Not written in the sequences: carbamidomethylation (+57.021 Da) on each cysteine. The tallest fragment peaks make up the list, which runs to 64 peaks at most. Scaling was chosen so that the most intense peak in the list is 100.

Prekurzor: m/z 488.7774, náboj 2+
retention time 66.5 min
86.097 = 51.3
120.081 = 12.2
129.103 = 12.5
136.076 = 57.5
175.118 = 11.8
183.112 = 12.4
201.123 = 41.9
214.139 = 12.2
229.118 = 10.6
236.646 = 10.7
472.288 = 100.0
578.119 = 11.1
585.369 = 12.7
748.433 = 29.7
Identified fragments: 175.12 y1 +R | 472.29 y4 +PLS | 236.65 y4++ | 585.37 y5 +L | 748.43 y6 +Y | 229.12 b2 +EV | 201.12 a2 | 86.10 imm(L/I) | 136.08 imm(Y)
Putative IDs:
  EVYLPLSR (prob. 99%)
Elemental formula: C45H73N11O13; Explained intensity: 84%; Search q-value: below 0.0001; Order taken from the database: E1-V2, P5-S7

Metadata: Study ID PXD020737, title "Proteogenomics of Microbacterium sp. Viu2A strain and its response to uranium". The biological material was derived from Microbacterium sp. Proteins separated briefly by SDS-PAGE, excised as polyacrylamide bands, trypsin-digested; peptides analysed by nanoLC-MS/MS on a Q Exactive HF with a 180-min gradient. Conditions of this sample: strain: Viu2A. The sample was digested using trypsin. Recorded on Q Exactive HF.